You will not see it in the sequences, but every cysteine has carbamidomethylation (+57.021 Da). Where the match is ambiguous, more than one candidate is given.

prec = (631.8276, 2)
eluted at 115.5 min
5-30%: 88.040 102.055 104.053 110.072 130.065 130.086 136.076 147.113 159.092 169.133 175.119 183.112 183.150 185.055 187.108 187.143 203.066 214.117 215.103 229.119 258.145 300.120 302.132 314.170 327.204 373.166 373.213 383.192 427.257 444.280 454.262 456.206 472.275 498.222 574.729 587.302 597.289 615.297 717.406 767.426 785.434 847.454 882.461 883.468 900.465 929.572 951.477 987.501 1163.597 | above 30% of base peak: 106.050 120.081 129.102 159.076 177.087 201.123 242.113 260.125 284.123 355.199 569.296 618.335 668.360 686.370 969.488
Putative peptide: TGTIVDVVDSVAS
Est. probability: 99%
Alternative assignments: nothing close
Chemical formula: C53H91N13O22
Theoretical neutral mass: 1261.6402 Da
Precursor error: +0.4 ppm
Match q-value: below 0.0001
Protein's organism: Bacillus atrophaeus
Labelled peaks: {"106.050": "y1", "177.087": "y2", "159.076": "b2", "260.125": "b3", "373.213": "b4", "472.275": "b5", "587.302": "b6", "686.370": "b7", "785.434": "b8", "900.465": "b9", "987.501": "b10", "88.040": "y1-H2O", "258.145": "y3-H2O", "242.113": "b3-H2O", "355.199": "b4-H2O", "454.262": "b5-H2O", "569.296": "b6-H2O", "668.360": "b7-H2O", "767.426": "b8-H2O", "882.461": "b9-H2O", "969.488": "b10-H2O", "444.280": "a5", "185.055": "int. DS-H2O", "187.108": "int. SV", "203.066": "int. DS", "215.103": "int. VD", "284.123": "int. VDS-H2O", "302.132": "int. VDS", "314.170": "int. VDV", "427.257": "int. IVDV"}

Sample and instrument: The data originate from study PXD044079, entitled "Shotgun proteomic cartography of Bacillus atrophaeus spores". Taxon: Bacillus atrophaeus ATCC 9372. Recorded for this sample: strain: ATCC 9372; material: spores; extract: SDS-PAGE single band, trypsin digest. Digestion was done with trypsin. Spectra were acquired on Q Exactive HF.